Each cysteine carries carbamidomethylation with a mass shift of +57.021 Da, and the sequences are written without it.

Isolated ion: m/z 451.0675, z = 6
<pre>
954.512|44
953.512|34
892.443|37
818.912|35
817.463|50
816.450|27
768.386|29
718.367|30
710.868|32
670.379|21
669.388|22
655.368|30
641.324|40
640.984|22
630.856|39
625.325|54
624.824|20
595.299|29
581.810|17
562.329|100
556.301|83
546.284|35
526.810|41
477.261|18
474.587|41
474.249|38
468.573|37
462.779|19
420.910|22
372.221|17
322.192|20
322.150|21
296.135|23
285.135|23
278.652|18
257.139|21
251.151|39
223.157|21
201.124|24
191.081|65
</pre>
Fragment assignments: 223.16 -> HL-CO internal; 251.15 -> HL internal; 257.14 -> HF-CO internal; 285.14 -> HF internal; 322.19 -> y2; 420.91 -> y10 3+; 462.78 -> y7 2+; 474.25 -> y11 3+; 474.59 -> y11 3+ isotope; 526.81 -> y8 2+; 562.33 -> y9 2+; 595.30 -> y14 3+; 630.86 -> y10 2+; 640.98 -> y15 3+; 641.32 -> b11 2+; 655.37 -> y5; 710.87 -> y11 2+; 768.39 -> y12 2+; 818.91 -> y13 2+; 892.44 -> y14 2+
Leading candidate: FGNVHLLHFTDCHAQLRPVHFR
Confidence in the match: high
Close rivals: n/a
Calculated mass: 2700.3608 Da
Explained intensity: 50%
Bond coverage: 11 of 21
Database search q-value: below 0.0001
From protein: Sulfur/thiosulfate oxidation protein SoxB (soxB, Q1LHT7)
Taxon: Cupriavidus metallidurans
Measured neutral mass: 2700.361 Da
Stretches of unproven order: F1-L7, L16-R17, P18-H20, F21-R22
Likely co-fragmented peptide: SIYWSAHHFIPHFR [z=4] - 201.12 -> b2; 556.30 -> y4; 669.39 -> y5; 816.45 -> y6; 953.51 -> y7

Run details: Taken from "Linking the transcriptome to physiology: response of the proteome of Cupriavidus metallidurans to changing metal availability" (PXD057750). Organism(s): Cupriavidus metallidurans CH34. Sample details: medium: Tris-buffered mineral salt medium with sodium gluconate. The sample was digested using trypsin. The fragmentation method was HCD, and the measurements were made on Orbitrap Exploris 480.